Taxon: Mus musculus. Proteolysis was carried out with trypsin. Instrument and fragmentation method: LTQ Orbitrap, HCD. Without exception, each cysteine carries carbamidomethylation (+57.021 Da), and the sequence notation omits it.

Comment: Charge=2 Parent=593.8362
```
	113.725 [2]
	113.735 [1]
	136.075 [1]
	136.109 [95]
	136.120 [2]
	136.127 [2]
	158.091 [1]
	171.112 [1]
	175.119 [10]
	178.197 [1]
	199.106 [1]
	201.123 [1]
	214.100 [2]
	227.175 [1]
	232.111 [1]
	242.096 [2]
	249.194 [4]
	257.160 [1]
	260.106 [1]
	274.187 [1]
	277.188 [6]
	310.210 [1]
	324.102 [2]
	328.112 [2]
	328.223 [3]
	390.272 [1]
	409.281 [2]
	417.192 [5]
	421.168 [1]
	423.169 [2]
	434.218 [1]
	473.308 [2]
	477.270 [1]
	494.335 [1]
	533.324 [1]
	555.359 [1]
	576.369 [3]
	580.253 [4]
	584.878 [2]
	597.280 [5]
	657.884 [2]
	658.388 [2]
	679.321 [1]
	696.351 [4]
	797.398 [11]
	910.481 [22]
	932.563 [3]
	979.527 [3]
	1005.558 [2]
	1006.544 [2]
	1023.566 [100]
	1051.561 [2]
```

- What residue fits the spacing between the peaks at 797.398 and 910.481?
  The interval measures 113.083 and matches leucine or isoleucine (L/I), residue mass 113.084.

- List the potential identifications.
  (+32.06)-MLLTVYCVR
Estimated confidence: 85%
Competing matches: (+32.06)-MLITVYCVR [5%]

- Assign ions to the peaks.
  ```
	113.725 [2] n/a
	113.735 [1] n/a
	136.075 [1] imm(Y)
	136.109 [95] a1
	136.120 [2] n/a
	136.127 [2] n/a
	158.091 [1] y1-17
	171.112 [1] n/a
	175.119 [10] y1
	178.197 [1] n/a
	199.106 [1] n/a
	201.123 [1] TV internal
	214.100 [2] n/a
	227.175 [1] LL internal
	232.111 [1] CV-28 internal
	242.096 [2] n/a
	249.194 [4] a2
	257.160 [1] y2-17
	260.106 [1] CV internal
	274.187 [1] y2
	277.188 [6] b2
	310.210 [1] n/a
	324.102 [2] YC internal
	328.112 [2] n/a
	328.223 [3] LLT internal
	390.272 [1] b3
	409.281 [2] n/a
	417.192 [5] y3-17
	421.168 [1] n/a
	423.169 [2] VYC internal
	434.218 [1] y3
	473.308 [2] b4-18
	477.270 [1] LTVY internal
	494.335 [1] n/a
	533.324 [1] n/a
	555.359 [1] n/a
	576.369 [3] n/a
	580.253 [4] y4-17
	584.878 [2] n/a
	597.280 [5] y4
	657.884 [2] n/a
	658.388 [2] n/a
	679.321 [1] y5-17
	696.351 [4] y5
	797.398 [11] y6
	910.481 [22] y7
	932.563 [3] n/a
	979.527 [3] n/a
	1005.558 [2] y8-18
	1006.544 [2] y8-17
	1023.566 [100] y8
	1051.561 [2] n/a
```

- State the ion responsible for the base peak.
  What appears at m/z 1023.566 is y8, namely the last 8 residues (LLTVYCVR), charge 1+.

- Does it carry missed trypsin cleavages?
  It has none.

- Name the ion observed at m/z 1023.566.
  The peak at m/z 1023.566 is y8: the last 8 residues (LLTVYCVR), charge 1+.